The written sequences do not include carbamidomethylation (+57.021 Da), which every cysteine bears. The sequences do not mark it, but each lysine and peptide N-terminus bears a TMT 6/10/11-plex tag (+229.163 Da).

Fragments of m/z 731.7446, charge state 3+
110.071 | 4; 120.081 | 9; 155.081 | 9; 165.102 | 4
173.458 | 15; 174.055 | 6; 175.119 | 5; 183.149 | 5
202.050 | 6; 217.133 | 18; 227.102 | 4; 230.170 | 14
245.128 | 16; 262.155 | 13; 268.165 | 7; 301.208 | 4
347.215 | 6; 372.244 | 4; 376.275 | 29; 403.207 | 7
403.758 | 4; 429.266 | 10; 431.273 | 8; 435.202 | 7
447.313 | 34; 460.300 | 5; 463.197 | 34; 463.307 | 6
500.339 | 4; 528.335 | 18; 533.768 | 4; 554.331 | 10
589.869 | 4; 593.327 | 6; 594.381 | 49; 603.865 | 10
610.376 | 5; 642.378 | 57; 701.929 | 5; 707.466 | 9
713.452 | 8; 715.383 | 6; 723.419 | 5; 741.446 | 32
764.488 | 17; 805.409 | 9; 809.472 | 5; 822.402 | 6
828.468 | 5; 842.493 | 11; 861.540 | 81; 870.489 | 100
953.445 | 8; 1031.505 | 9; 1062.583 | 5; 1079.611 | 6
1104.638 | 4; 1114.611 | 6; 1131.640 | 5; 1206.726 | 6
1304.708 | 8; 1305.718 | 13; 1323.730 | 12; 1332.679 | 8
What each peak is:
m/z 120.081: F immonium
m/z 155.081: internal PG
m/z 217.133: internal PF-CO
m/z 227.102: internal EP
m/z 230.170: whole tag
m/z 245.128: internal PF
m/z 268.165: internal PGL
m/z 301.208: b1
m/z 372.244: b2
m/z 376.275: y1
m/z 429.266: b3
m/z 431.273: y6²⁺
m/z 447.313: y2
m/z 463.197: internal PFW[+31.9898]
m/z 500.339: a4
m/z 528.335: b4
m/z 594.381: y3
m/z 642.378: b5
m/z 707.466: y4
m/z 713.452: a6
m/z 741.446: b6
m/z 764.488: y5
m/z 842.493: a7
m/z 861.540: y6
m/z 870.489: b7
m/z 1062.583: y7-NH3
m/z 1079.611: y7
m/z 1114.611: b9
m/z 1323.730: y9
m/z 1332.679: b10
Candidate sequences: {"AAGVNVEPFW[+31.9898]PGLFAK": "90%"}
Mods: dioxidation on W10 | Chemical formula: C99[13C]8H159N21[15N]2O26 | Monoisotopic mass: 2192.2036 Da | Matched intensity: 73% | Bonds covered: 14 of 15 | Taxon: Homo sapiens | Precursor neutral mass: 2192.212 Da

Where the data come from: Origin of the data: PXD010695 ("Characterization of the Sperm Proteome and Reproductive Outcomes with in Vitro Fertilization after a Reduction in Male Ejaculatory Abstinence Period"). Derived from Homo sapiens. Conditions of this sample: material: sperm from semen; clinical group: normal. The proteins were cleaved with trypsin. Acquisition: HCD on Orbitrap Fusion.